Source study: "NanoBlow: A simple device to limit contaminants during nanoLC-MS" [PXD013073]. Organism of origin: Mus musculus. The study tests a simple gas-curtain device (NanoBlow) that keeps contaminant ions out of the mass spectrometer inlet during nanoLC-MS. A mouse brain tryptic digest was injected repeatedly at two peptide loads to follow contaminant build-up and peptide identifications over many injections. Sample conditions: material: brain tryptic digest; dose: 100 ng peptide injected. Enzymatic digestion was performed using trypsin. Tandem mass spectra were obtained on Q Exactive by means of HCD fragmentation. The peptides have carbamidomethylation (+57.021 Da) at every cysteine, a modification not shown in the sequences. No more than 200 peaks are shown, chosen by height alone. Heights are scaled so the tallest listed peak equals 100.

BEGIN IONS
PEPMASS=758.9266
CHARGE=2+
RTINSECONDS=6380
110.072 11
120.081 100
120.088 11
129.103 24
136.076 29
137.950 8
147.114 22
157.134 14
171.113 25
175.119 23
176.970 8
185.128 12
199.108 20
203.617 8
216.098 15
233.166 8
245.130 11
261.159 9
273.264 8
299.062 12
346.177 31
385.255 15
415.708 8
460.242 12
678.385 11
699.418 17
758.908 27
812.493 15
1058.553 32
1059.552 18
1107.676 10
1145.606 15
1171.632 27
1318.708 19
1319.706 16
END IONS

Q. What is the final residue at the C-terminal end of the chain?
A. R, that is, arginine.

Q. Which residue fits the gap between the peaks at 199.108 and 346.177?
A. A residue mass of 147.068, that of phenylalanine (F), matches the observed gap of 147.069.

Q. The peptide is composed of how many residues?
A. Residues: 13.

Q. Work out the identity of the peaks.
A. 175.119 is y1, 385.255 is y3, 699.418 is y6, 812.493 is y7, 1058.553 is y9, 1171.632 is y10, 1318.708 is y11, 199.108 is b2, 346.177 is b3, 171.113 is a2, 758.908 is parent^2, 233.166 is internal-FI-CO, 245.130 is internal-PF, 261.159 is internal-FI, 120.081 is immonium F, 1059.552 is y9 isotope, 1319.706 is y11 isotope

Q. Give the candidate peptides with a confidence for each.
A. TPFIDMLNSLPLR
Confidence: 90%